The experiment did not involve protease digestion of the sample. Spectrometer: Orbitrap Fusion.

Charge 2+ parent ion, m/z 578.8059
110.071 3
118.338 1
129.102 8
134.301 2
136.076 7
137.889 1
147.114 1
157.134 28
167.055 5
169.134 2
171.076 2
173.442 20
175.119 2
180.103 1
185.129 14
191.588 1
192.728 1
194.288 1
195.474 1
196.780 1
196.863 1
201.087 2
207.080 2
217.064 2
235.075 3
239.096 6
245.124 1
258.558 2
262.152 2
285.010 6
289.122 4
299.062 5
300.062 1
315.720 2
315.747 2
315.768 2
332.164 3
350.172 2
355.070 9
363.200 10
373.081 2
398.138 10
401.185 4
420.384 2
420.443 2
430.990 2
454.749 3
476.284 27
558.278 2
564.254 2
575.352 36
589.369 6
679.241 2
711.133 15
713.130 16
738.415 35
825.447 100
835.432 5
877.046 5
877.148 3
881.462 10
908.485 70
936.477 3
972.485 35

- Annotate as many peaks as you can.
  175.12 y1+ +R; 262.15 y2+ +S; 363.20 y3+ +T; 476.28 y4+ +L; 575.35 y5+ +V; 738.42 y6+ +Y; 825.45 y7+ +S; 972.49 y8+ +M[Oxidation]; 185.13 b2+ +AI; 332.16 b3+ +M[Oxidation]; 245.12 y2-NH3+; 908.49 y8-CH4SO+; 401.19 b4-H2O+; 564.25 b5-H2O+; 157.13 a2+; 207.08 internal-M[Oxidation]S-CO; 217.06 internal-M[Oxidation]S-H2O; 235.08 internal-M[Oxidation]S; 350.17 internal-SYV; 398.14 internal-M[Oxidation]SY; 136.08 imm. Y

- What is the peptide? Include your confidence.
  1. AIM[Oxidation]SYVLTSR (confidence 99%)

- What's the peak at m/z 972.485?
  m/z 972.485 corresponds to y8+, i.e. the last 8 residues (MSYVLTSR), charge 1+.